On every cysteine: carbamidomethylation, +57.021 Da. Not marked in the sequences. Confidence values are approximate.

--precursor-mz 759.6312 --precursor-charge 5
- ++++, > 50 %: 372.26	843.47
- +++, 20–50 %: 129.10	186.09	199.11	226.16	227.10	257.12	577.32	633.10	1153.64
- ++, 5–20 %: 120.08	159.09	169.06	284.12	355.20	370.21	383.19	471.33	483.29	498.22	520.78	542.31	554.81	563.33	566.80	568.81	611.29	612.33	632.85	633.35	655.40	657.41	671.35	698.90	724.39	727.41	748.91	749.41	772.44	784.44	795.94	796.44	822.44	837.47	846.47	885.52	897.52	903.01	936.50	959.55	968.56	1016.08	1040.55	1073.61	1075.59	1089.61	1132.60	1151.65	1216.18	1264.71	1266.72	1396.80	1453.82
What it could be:
1. GQALLEKWNLIPEGVDILITHGPPLGFLDWVPKK - 99%
Formula: C181H281N43O46 | Calculated mass: 3793.0971 Da | Precursor mass error: +5.9 ppm | Intensity explained: 76% | From protein: Metallophosphoesterase domain-containing protein 1 (MPPED1, O15442) | Observed mass: 3793.120 Da | Order not fixed by the main ion series: G1-Q2, K7-N9, G14-V15, D16-I17, P23-L25, G26-F27, P32-K34
Ion assignments: 120.08: imm F; 129.10: y1-H2O+; 159.09: imm W; 169.06: b2-NH3+; 186.09: b2+; 199.11: int. PE-CO; 226.16: int. PK; 227.10: int. PE; 257.12: b3+; 284.12: int. PEG; 370.21: b4+; 372.26: y3+; 383.19: int. PEGV; 471.33: y4+; 483.29: b5+; 498.22: int. PEGVD; 520.78: b9++; 542.31: int. KWNL; 568.81: b10-NH3++; 577.32: b10++; 612.33: b6+; 657.41: y5+; 698.90: y12++; 727.41: y13++; 772.44: y6+; 795.94: y14++; 796.44: y14++ isotope; 837.47: y15-H2O++; 843.47: y23+++; 846.47: y15++; 885.52: y7+; 903.01: y16++; 959.55: y17++; 1040.55: b9+; 1073.61: y19++; 1089.61: y9+; 1151.65: y21++; 1153.64: b10+; 1216.18: y22++; 1264.71: y23++; 1266.72: b11+; 1396.80: y12+; 1453.82: y13+

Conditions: Species of origin: Homo sapiens. Digestion enzyme: trypsin. Frag. method: HCD.